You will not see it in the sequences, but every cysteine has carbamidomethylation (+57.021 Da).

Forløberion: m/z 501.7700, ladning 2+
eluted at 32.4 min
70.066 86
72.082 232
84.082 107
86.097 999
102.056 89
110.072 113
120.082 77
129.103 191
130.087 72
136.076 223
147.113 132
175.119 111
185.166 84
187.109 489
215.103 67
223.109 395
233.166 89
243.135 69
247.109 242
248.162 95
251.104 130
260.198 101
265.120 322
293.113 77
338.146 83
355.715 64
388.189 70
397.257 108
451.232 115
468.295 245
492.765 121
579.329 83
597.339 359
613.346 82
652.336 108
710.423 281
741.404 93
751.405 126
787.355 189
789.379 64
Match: EYLEAHLK
Probability correct: 99%
Mods: none
Chemical formula: C46H71N11O14
Monoisotopic mass: 1001.5182 Da
Precursor error: +7.2 ppm
Matched intensity: 59%
Bond coverage: 6 of 7
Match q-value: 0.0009
Source protein: Ubiquitin carboxyl-terminal hydrolase 24 (USP24, Q9UPU5)
Residues: 706-713
Protein's organism: Homo sapiens
Order not shown by the fragments: E1-Y2
Ions assigned: 84.082 = imm(K-NH3), 86.097 = imm(L/I), 102.056 = a1, 110.072 = imm(H), 129.103 = y1-H2O, 130.087 = y1-NH3, 136.076 = imm(Y), 147.113 = y1, 243.135 = int LE, 260.198 = y2, 265.120 = a2, 293.113 = b2, 338.146 = int EAH, 355.715 = y6(2+), 388.189 = b3-H2O, 397.257 = y3, 451.232 = int LEAH, 468.295 = y4, 492.765 = precursor-H2O(2+), 579.329 = y5-H2O, 597.339 = y5, 710.423 = y6

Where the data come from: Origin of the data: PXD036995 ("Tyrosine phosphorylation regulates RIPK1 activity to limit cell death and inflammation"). Derived from Homo sapiens. Digestion protease: trypsin. Spectra were recorded on Orbitrap Fusion using HCD fragmentation.